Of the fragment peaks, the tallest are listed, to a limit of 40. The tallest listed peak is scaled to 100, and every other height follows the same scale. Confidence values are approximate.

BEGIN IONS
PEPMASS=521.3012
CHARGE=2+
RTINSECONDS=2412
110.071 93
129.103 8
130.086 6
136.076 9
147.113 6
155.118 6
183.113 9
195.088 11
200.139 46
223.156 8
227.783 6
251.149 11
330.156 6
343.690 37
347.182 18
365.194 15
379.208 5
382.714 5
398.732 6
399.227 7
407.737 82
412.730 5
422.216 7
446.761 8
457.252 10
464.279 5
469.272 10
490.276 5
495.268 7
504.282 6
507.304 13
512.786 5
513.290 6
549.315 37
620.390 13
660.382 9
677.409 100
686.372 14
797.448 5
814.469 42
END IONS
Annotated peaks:
* 147.113 = y1
* 507.304 = y4
* 620.390 = y5
* 677.409 = y6
* 814.469 = y7
* 407.737 = y7++
* 464.279 = y8++
* 365.194 = b3
* 422.216 = b4
* 129.103 = y1-H2O
* 130.086 = y1-NH3
* 490.276 = y4-NH3
* 660.382 = y6-NH3
* 797.448 = y7-NH3
* 399.227 = y7-NH3++
* 347.182 = b3-H2O
* 200.139 = a2
* 512.786 = precursor-NH3++
* 195.088 = HG internal
* 223.156 = LH-CO internal
* 251.149 = LH internal
* 110.071 = Imm-H
* 513.290 = precursor-NH3++ isotope
Likeliest peptide: NLHGLFGRK, probability 99%
Mods: none
Formula: C47H76N16O11
Monoisotopic mass: 1040.5879 Da
Precursor error: -0.1 ppm
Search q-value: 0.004
Neutral mass: 1040.588 Da

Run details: The sample comes from Mus musculus. Cleaved with trypsin. Note that the data were acquired on Orbitrap Exploris 480 with HCD fragmentation.